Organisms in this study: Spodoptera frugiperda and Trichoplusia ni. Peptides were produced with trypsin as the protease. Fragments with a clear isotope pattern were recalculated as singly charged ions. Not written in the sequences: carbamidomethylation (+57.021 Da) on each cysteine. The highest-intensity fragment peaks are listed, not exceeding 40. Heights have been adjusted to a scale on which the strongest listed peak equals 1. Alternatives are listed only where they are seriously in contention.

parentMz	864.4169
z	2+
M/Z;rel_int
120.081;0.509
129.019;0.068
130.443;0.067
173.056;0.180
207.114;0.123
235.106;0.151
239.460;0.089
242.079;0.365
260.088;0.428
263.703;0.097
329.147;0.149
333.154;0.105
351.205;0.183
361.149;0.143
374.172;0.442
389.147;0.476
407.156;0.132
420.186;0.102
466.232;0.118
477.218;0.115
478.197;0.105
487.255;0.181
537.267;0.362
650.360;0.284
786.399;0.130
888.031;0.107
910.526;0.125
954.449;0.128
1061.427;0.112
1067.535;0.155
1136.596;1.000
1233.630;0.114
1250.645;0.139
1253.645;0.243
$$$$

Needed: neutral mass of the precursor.
(m/z − 1.00728) × 2 = 1726.819 Da.

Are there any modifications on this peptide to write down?
Yes, the following: carbamylation on the N-terminus.

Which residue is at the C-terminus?
K = lysine.

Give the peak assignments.
y_10 (1136.60), imm F (120.08), b_3-H2O (389.15), int(PEF) (374.17), b_2 (260.09), b_2-H2O (242.08), y_5 (537.27), y_6 (650.36), y_3 (351.21), int(PEFL) (487.26), b_1 (173.06), int(SF) (235.11), y_11 (1250.65), b_3 (407.16), int(SF-CO) (207.11), y_4 (466.23), y_11-NH3 (1233.63), b_4 (478.20), int(FAN) (333.15), int(SFAN) (420.19)

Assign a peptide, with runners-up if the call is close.
(+43.01)-ESFANPEFLIADFGK
Reliability: good
Alternative assignments: nothing close